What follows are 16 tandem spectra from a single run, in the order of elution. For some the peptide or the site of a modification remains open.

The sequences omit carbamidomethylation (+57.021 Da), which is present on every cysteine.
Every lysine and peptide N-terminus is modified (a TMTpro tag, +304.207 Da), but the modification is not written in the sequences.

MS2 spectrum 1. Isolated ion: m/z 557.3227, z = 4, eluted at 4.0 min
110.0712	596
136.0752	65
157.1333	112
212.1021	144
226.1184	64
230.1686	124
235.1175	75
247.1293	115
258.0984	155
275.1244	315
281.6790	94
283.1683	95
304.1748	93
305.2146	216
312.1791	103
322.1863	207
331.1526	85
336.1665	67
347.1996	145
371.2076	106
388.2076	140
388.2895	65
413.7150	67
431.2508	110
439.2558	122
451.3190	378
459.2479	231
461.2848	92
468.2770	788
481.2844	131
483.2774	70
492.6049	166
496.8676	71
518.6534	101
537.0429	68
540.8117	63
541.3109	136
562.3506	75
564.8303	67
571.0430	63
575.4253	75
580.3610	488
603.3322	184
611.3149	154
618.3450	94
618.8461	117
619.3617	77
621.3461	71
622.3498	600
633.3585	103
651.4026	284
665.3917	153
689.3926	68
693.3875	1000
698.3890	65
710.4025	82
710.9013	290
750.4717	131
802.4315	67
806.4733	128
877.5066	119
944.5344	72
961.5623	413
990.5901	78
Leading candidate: unknown

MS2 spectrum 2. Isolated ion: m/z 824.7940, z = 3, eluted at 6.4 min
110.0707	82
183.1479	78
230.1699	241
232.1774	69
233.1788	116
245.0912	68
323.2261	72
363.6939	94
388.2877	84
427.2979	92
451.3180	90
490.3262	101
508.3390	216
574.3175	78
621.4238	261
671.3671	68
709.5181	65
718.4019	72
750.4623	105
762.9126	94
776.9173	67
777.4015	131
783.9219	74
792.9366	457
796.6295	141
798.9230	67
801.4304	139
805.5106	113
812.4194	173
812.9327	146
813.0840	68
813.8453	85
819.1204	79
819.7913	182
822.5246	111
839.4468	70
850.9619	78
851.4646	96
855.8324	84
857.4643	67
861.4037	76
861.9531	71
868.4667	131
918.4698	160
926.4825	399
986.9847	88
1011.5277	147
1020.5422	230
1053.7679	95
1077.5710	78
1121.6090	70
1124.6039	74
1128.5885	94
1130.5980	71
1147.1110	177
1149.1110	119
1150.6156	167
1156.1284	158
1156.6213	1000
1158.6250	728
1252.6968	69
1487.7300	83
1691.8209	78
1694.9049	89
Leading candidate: none found

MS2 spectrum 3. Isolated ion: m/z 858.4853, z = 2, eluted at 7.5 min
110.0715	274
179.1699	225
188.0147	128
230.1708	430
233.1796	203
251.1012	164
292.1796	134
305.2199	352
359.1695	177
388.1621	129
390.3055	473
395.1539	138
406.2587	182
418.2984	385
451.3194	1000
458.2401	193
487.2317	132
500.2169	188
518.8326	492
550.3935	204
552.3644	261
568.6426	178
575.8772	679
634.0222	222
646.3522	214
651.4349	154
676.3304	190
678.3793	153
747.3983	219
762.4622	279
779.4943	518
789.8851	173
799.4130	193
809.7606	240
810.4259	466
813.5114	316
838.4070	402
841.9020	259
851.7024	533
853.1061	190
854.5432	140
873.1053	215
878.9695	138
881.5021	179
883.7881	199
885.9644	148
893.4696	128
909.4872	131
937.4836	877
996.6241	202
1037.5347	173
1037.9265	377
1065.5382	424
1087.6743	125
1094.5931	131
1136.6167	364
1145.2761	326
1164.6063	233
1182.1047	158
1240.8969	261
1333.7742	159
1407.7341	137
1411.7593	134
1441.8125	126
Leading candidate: LMECVQVTK
Estimated probability: 99%
Bonds covered: 7 of 8
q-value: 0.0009
Source protein: ATP-dependent 6-phosphofructokinase, muscle type (PFKM, P08237)
Taxon: Homo sapiens
Cleavage: one end was not made by the enzyme
Residues whose order the peaks leave open: M2-E3
Assignments: {"451.3194": "y1", "937.4836": "b5", "779.4943": "y4", "390.3055": "a1", "1065.5382": "b6", "838.4070": "b4", "418.2984": "b1", "1136.6167": "a7", "762.4622": "y4-NH3", "552.3644": "y2", "1164.6063": "b7", "651.4349": "y3", "678.3793": "b3", "487.2317": "int CVQV", "909.4872": "a5", "388.1621": "int CVQ"}

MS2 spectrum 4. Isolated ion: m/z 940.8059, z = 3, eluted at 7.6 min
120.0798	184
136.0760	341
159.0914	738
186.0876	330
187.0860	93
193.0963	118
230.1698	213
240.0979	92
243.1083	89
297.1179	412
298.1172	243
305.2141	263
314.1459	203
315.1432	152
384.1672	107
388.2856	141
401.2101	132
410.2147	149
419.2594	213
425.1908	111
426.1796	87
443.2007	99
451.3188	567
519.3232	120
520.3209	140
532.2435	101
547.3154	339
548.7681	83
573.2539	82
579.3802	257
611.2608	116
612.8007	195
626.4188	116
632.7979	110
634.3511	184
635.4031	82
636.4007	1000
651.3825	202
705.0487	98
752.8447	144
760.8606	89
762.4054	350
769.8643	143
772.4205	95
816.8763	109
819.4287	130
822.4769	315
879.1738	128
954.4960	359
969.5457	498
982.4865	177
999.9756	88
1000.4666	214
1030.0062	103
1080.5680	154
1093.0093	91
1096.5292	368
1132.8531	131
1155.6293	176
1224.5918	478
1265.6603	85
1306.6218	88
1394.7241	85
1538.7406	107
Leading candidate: NQSQGYNQWQQGQFWGQK
Estimated probability: 99%
Bonds covered: 14 of 17
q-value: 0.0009
Source protein: Heterogeneous nuclear ribonucleoprotein U (HNRNPU, Q00839)
Taxon: Homo sapiens
Residues whose order the peaks leave open: W9-Q10, Q11-Q13
Assignments: {"636.4007": "y3", "159.0914": "Imm-W", "451.3188": "y1", "969.5457": "y5", "1224.5918": "b8", "1096.5292": "b7", "954.4960": "a6", "762.4054": "b4", "136.0760": "Imm-Y", "547.3154": "b2", "186.0876": "int QG", "822.4769": "y4", "305.2141": "cleaved tag", "579.3802": "y2", "419.2594": "b1", "314.1459": "int QQG", "120.0798": "Imm-F", "634.3511": "b3", "982.4865": "b6", "1080.5680": "y6-NH3", "315.1432": "int QW", "819.4287": "b5", "519.3232": "a2", "1538.7406": "b10", "1030.0062": "y14++", "443.2007": "int QWQ", "243.1083": "int NQ", "1265.6603": "y8-NH3"}

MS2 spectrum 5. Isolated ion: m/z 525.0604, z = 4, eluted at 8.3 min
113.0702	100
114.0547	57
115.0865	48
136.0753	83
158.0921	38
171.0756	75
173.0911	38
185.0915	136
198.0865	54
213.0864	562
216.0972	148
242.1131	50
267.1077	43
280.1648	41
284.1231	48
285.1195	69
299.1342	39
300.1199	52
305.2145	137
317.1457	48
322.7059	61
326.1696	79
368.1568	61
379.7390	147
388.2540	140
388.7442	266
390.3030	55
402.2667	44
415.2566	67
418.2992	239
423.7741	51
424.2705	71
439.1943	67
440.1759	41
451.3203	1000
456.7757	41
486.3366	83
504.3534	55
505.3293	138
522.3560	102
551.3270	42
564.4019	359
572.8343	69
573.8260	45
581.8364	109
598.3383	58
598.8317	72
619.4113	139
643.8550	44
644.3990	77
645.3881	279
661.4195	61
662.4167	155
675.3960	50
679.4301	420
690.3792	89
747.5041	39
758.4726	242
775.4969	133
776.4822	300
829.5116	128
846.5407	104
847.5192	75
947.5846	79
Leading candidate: LSRLATN[+0.9840]TSAPDLK via the M+1 peak
Estimated probability: 90%
Bonds covered: 8 of 13
Source protein: Microtubule-associated protein 4 (MAP4, P27816)
Taxon: Homo sapiens
Residues whose order the peaks leave open: R3-T8
Assignments: {"451.3203": "y1", "213.0864": "int PD", "679.4301": "y3", "564.4019": "y2", "776.4822": "y4", "388.7442": "y4++", "758.4726": "y4-H2O", "418.2992": "b1", "662.4167": "y3-H2O iso1", "379.7390": "y4-H2O++", "505.3293": "b2", "305.2145": "cleaved tag", "185.0915": "int PD-CO", "829.5116": "y5-H2O", "581.8364": "b8++", "326.1696": "int PDL", "644.3990": "b3-NH3", "847.5192": "y5", "572.8343": "b8-H2O++", "415.2566": "y5-H2O++", "322.7059": "b3-NH3++", "661.4195": "y3-H2O", "390.3030": "a1", "284.1231": "int APD", "173.0911": "int AT"}

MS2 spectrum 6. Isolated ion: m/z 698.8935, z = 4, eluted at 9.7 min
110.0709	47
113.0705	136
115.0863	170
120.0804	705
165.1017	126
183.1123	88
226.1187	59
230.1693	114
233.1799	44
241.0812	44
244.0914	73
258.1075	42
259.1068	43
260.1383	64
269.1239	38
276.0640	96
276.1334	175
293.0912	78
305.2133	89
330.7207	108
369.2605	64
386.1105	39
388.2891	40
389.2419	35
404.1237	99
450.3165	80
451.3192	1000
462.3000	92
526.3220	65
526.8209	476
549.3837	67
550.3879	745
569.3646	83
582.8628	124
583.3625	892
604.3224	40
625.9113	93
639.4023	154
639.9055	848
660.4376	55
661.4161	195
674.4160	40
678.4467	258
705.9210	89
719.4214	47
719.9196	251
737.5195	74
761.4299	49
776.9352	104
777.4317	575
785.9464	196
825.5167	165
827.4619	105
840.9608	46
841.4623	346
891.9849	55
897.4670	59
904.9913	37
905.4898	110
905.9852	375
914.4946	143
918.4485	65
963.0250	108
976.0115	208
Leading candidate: KWELICDQ[+0.9840]ERFQVK
Estimated probability: 55%
Not ruled out: KWELICDQERFQVK via the M+1 peak - 30%
The extra dalton could be deamidation or an isotope peak.
Assignments (first sequence): {"451.3192": "y1", "583.3625": "b4++", "639.9055": "b5++", "550.3879": "y2", "120.0804": "Imm-F", "777.4317": "b7++", "526.8209": "b3++", "678.4467": "y3", "719.9196": "b6++", "976.0115": "b10-NH3++", "661.4161": "y3-NH3", "276.1334": "int FQ", "825.5167": "y4", "276.0640": "int CD", "462.3000": "b2++", "305.2133": "cleaved tag", "737.5195": "b1", "369.2605": "b1++", "897.4670": "b9-H2O++", "660.4376": "y3-H2O"}

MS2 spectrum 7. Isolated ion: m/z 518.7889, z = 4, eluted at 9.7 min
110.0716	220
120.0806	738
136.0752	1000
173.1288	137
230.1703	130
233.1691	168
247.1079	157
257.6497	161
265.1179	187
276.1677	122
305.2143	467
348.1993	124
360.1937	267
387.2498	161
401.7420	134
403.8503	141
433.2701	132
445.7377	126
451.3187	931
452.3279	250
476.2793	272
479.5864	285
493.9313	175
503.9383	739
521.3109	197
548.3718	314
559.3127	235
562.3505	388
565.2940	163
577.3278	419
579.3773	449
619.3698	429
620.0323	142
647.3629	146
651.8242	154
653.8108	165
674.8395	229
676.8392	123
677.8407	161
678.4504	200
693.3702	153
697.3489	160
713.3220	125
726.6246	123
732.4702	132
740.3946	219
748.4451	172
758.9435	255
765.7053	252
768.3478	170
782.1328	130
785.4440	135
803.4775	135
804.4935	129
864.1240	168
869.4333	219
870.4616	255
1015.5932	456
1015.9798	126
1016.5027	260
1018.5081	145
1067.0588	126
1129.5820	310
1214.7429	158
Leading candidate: NGTYEFLYTVQK via the M+1 peak
Estimated probability: 99%
Bonds covered: 9 of 11
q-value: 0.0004
Source protein: Tripartite motif-containing protein 2 (TRIM2, Q9C040)
Taxon: Homo sapiens
Residues whose order the peaks leave open: N1-G2, Y8-T9
Assignments: {"136.0752": "Imm-Y", "451.3187": "y1", "120.0806": "Imm-F", "305.2143": "cleaved tag", "579.3773": "y2", "577.3278": "b3", "562.3505": "y2-NH3", "1129.5820": "b7", "476.2793": "b2", "1016.5027": "b6", "559.3127": "b3-H2O", "869.4333": "b5", "740.3946": "b4", "678.4504": "y3"}

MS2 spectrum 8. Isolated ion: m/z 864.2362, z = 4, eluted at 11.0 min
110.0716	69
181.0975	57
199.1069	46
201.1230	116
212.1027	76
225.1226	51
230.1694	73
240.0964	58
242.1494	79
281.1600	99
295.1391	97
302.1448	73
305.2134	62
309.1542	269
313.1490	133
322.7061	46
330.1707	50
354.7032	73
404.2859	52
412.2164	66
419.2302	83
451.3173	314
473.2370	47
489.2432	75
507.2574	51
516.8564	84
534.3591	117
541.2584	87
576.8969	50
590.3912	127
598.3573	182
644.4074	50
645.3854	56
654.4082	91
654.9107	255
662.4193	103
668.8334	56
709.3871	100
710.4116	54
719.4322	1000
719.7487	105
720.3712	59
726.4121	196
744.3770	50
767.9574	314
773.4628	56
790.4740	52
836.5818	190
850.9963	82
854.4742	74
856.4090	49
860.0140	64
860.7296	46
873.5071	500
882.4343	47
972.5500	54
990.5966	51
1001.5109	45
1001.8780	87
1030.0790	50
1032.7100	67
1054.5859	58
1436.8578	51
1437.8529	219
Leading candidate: VKPVFEEPPNPTNVEISLQQM[+15.9949]K via the M+1 peak
Estimated probability: 98%
Bonds covered: 14 of 21
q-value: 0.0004
Source protein: Tropomodulin-2 (TMOD2, Q9NZR1)
Taxon: Homo sapiens
Residues whose order the peaks leave open: P3-V4, P9-N10, P11-T12, N13-I16, S17-L18
Assignments: {"719.4322": "b7++", "873.5071": "b10++", "451.3173": "y1", "767.9574": "b8++", "309.1542": "int PPN", "654.9107": "b6++", "1437.8529": "b7", "726.4121": "y3", "836.5818": "b2", "598.3573": "y2", "313.1490": "int NPT", "590.3912": "b5++", "534.3591": "y2-CH4SO", "201.1230": "int IS", "709.3871": "y3-NH3", "295.1391": "int NPT-H2O", "541.2584": "int PTNVE", "516.8564": "b4++", "419.2302": "y4-NH3++", "242.1494": "int LQ", "212.1027": "int PN", "854.4742": "y4", "1032.7100": "b4", "412.2164": "int PTNV", "305.2134": "cleaved tag", "1054.5859": "y6", "181.0975": "int PT-H2O", "972.5500": "b12++", "790.4740": "y4-CH4SO", "404.2859": "b1", "507.2574": "int PPNPT", "473.2370": "int PVFE", "199.1069": "int PT"}

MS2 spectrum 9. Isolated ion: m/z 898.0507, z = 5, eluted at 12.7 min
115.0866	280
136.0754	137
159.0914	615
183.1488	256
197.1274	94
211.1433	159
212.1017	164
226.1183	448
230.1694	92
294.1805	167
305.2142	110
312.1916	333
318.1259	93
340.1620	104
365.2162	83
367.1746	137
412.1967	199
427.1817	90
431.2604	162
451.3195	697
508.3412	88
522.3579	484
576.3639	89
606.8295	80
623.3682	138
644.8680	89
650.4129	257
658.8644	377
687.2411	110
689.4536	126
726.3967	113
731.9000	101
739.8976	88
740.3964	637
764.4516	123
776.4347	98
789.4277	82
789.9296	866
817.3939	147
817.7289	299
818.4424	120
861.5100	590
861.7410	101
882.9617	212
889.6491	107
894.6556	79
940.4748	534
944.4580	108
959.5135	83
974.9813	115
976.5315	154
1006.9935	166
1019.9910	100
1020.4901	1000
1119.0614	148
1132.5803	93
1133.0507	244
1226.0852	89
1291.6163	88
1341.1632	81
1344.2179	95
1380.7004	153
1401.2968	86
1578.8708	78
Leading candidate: KFCAGGSYVGEDCPQWMVPITISTSEDPNQAK via the M+1 peak
Estimated probability: 99%
Bonds covered: 17 of 31
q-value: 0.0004
Source protein: Puromycin-sensitive aminopeptidase (NPEPPS, P55786)
Taxon: Homo sapiens
Residues whose order the peaks leave open: K1-S7, P14-Q15, V18-I22, S23-E26
Assignments: {"1020.4901": "b13++", "789.9296": "b9++", "451.3195": "y1", "740.3964": "b8++", "159.0914": "Imm-W", "861.5100": "y5", "940.4748": "b12++", "522.3579": "y2", "226.1183": "int PQ", "658.8644": "b7++", "312.1916": "int PIT", "650.4129": "y3", "183.1488": "int PI-CO", "1133.0507": "b15++", "882.9617": "b11++", "412.1967": "int PQW", "294.1805": "int PIT-H2O", "212.1017": "int PN", "431.2604": "y5++", "211.1433": "int PI", "976.5315": "y6", "1380.7004": "y10", "136.0754": "Imm-Y", "764.4516": "y4", "818.4424": "b10++", "305.2142": "cleaved tag", "340.1620": "int PNQ", "197.1274": "int VP", "318.1259": "int WM", "1226.0852": "b16++", "1291.6163": "b17++", "959.5135": "y6-NH3", "606.8295": "b6-NH3++", "1578.8708": "b9"}

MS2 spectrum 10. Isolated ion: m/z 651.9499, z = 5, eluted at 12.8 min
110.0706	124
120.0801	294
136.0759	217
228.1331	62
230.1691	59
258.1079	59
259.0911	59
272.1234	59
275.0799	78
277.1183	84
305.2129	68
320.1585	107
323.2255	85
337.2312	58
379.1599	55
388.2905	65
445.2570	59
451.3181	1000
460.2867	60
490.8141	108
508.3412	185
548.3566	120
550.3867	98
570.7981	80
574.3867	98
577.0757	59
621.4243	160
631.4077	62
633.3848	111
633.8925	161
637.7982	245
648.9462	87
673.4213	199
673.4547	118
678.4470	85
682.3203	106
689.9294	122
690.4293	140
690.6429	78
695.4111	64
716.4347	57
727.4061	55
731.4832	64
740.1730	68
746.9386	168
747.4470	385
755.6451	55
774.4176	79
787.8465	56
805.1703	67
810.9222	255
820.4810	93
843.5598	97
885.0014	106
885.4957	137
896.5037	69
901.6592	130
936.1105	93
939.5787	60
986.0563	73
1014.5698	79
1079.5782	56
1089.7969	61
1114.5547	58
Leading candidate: VVAGVLHLGNIDFEEAGSTSGGCNLK via the M+3 peak
Estimated probability: 90%
Bonds covered: 10 of 25
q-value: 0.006
Source protein: Unconventional myosin-VI (MYO6, Q9UM54)
Taxon: Homo sapiens
Residues whose order the peaks leave open: V1-A3, V5-L6, L8-D12, E15-S18, T19-C23, N24-L25
Assignments: {"451.3181": "y1", "747.4470": "b12++ iso1", "120.0801": "Imm-F", "746.9386": "b12++", "885.4957": "b14++ iso1", "110.0706": "Imm-H", "490.8141": "b7++", "885.0014": "b14++", "574.3867": "b3", "843.5598": "b6", "820.4810": "b13++", "678.4470": "y3", "570.7981": "y8++", "275.0799": "int GGC", "305.2129": "cleaved tag", "228.1331": "int VAG", "631.4077": "b4", "258.1079": "int EAG"}

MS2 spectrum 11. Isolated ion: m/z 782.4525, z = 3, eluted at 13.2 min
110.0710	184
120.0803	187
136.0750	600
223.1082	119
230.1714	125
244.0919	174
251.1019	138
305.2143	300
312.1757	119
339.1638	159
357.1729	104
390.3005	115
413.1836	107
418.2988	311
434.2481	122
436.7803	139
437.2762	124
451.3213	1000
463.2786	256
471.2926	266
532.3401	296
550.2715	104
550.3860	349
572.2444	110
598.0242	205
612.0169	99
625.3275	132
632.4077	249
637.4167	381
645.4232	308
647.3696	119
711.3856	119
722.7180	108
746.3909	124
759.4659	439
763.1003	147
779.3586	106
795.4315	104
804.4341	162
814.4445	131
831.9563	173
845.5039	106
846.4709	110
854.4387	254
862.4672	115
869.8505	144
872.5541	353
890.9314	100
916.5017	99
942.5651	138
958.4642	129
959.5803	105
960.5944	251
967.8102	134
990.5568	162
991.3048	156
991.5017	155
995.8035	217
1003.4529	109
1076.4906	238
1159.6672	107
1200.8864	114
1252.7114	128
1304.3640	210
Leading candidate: INLNISYEINEVSVK via the M+2 peak
Estimated probability: 99%
Bonds covered: 9 of 14
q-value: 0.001
Source protein: BBSome complex member BBS7 (BBS7, Q8IWZ6)
Taxon: Homo sapiens
Residues whose order the peaks leave open: Y7-V12
Assignments: {"451.3213": "y1", "136.0750": "Imm-Y", "759.4659": "b4", "637.4167": "y3", "872.5541": "b5", "550.3860": "y2", "418.2988": "b1", "645.4232": "b3", "305.2143": "cleaved tag", "532.3401": "b2", "339.1638": "int EIN-H2O", "390.3005": "a1", "959.5803": "b6", "357.1729": "int EIN"}

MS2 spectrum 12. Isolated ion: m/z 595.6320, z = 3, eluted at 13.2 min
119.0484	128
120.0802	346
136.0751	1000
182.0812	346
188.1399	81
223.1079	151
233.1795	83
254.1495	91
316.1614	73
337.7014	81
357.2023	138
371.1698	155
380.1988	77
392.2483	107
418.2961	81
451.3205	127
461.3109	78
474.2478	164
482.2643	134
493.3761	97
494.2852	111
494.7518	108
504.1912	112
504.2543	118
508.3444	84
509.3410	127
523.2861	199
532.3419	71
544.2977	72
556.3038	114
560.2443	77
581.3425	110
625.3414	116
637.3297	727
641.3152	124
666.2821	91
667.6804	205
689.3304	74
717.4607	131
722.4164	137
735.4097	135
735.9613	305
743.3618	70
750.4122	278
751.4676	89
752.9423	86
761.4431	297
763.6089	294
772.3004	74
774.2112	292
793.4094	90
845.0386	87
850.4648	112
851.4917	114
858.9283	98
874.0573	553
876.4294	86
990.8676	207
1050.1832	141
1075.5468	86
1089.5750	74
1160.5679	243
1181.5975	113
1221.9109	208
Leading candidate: SMNLIGQGTFSYY
Estimated probability: 55%
Assignments: {"136.0751": "Imm-Y", "637.3297": "b3", "120.0802": "Imm-F", "182.0812": "y1", "750.4122": "b4", "523.2861": "b2", "722.4164": "a4", "392.2483": "b1"}

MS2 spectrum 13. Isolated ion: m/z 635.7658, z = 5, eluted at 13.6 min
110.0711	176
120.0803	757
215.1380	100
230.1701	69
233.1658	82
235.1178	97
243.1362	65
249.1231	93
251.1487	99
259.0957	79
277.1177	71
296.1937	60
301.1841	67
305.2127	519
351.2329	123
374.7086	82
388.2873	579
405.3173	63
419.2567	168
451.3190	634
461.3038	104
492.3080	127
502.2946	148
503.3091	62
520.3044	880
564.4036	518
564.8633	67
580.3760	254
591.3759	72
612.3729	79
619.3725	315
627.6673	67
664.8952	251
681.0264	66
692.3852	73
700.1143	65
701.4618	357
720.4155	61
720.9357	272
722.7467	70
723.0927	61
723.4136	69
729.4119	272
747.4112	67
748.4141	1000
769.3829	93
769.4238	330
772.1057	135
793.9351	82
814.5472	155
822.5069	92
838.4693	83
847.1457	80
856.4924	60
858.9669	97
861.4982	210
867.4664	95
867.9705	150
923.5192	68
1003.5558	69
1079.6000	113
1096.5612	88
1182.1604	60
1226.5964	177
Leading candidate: NTVEIFKFEEAENSLLHLK via the M+1 peak
Estimated probability: 99%
Bonds covered: 14 of 18
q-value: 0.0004
Source protein: Serum paraoxonase/arylesterase 2 (PON2, Q15165)
Taxon: Homo sapiens
Residues whose order the peaks leave open: A11-L15
Assignments: {"748.4141": "b4", "520.3044": "b2", "120.0803": "Imm-F", "451.3190": "y1", "305.2127": "cleaved tag", "564.4036": "y2", "701.4618": "y3", "619.3725": "b3", "729.4119": "y10++", "720.9357": "b7++", "580.3760": "int FK", "664.8952": "y9++", "861.4982": "b5", "110.0711": "Imm-H", "419.2567": "b1", "814.5472": "y4", "867.9705": "y12++ iso1", "502.2946": "b2-H2O", "492.3080": "a2", "351.2329": "y3++", "251.1487": "int LH", "858.9669": "y12-NH3++", "867.4664": "y12++", "249.1231": "int FE-CO", "822.5069": "int EIFK", "793.9351": "y11++", "591.3759": "a3", "277.1177": "int FE", "722.7467": "y13+++", "923.5192": "b10++", "720.4155": "y10-H2O++", "856.4924": "int FKFE"}

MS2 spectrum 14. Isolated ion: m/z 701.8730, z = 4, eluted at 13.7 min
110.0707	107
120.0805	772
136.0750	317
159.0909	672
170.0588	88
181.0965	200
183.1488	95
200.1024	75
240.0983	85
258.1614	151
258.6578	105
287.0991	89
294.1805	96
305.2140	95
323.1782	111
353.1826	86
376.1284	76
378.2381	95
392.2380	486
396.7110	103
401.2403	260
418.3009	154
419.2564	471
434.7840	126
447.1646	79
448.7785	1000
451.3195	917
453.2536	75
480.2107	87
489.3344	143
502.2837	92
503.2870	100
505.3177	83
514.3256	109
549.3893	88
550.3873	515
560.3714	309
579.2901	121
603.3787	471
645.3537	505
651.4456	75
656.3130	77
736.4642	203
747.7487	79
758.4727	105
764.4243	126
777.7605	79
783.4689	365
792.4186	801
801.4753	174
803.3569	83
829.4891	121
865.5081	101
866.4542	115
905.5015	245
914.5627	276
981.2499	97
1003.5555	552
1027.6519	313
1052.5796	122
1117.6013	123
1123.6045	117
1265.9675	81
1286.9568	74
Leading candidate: NPEFIFACSQAQQLEWVK via the M+1 peak
Estimated probability: 99%
Bonds covered: 10 of 17
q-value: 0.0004
Source protein: Alpha-mannosidase 2C1 (MAN2C1, Q9NTJ4)
Taxon: Homo sapiens
Residues whose order the peaks leave open: P2-E3, C8-L14
Assignments: {"451.3195": "y1", "792.4186": "b4", "120.0805": "Imm-F", "159.0909": "Imm-W", "550.3873": "y2", "645.3537": "b3", "419.2564": "b1", "905.5015": "b5", "736.4642": "y3", "764.4243": "a4", "1052.5796": "b6", "1123.6045": "b7", "865.5081": "y4", "305.2140": "cleaved tag", "447.1646": "int ACSQ", "376.1284": "int CSQ"}

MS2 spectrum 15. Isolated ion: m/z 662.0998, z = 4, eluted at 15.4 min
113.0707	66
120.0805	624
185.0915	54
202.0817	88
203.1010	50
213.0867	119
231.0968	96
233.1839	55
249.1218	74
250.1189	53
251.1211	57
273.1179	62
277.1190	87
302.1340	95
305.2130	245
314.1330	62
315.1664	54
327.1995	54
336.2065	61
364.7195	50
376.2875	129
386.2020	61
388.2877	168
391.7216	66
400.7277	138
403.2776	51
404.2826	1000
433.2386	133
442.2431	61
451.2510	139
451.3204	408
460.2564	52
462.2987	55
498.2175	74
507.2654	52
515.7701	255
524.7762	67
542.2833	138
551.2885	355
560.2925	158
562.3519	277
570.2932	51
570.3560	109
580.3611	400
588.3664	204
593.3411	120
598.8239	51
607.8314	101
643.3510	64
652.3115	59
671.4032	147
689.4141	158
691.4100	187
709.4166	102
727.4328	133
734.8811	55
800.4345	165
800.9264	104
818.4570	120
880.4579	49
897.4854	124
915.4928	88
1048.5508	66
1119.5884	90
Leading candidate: none found

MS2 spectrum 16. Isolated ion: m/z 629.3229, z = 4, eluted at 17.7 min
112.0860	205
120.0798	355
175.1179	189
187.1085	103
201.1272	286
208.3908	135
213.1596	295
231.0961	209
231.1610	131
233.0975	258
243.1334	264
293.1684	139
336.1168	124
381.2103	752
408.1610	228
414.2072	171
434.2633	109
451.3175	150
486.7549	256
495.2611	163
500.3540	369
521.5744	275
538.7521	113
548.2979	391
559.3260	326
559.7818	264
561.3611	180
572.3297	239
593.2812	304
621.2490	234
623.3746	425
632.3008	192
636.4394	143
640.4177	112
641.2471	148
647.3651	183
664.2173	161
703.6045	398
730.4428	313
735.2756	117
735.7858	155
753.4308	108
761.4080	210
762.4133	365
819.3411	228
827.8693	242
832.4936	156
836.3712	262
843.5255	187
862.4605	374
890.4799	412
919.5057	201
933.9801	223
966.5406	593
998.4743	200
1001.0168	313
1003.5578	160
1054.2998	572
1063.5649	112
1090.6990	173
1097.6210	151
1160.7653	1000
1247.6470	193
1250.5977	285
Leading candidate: ENVNVEEMFNCITELVLR via the M+1 peak
Estimated probability: 99%
Bonds covered: 8 of 17
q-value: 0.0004
Source protein: Ras-related protein Rab-35 (RAB35, Q15286)
Taxon: Homo sapiens
Residues whose order the peaks leave open: E1-N2, V5-N10, T13-E14, L15-L17
Assignments: {"548.2979": "b2", "500.3540": "y4", "762.4133": "b4 iso1", "120.0798": "Imm-F", "730.4428": "y6", "761.4080": "b4", "112.0860": "Imm-R-NH3", "1247.6470": "y10-NH3", "175.1179": "y1", "843.5255": "y7", "647.3651": "b3", "1003.5578": "y8"}

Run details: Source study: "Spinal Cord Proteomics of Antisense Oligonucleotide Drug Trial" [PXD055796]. The sample originates from Homo sapiens. Conditions of this sample: run type: fraction series; material: spinal cord tissue; extract: high-pH reversed-phase peptide fraction; fraction: 06. Digestion of the proteins employed trypsin. The spectra come from Orbitrap Astral, and fragmentation was by HCD.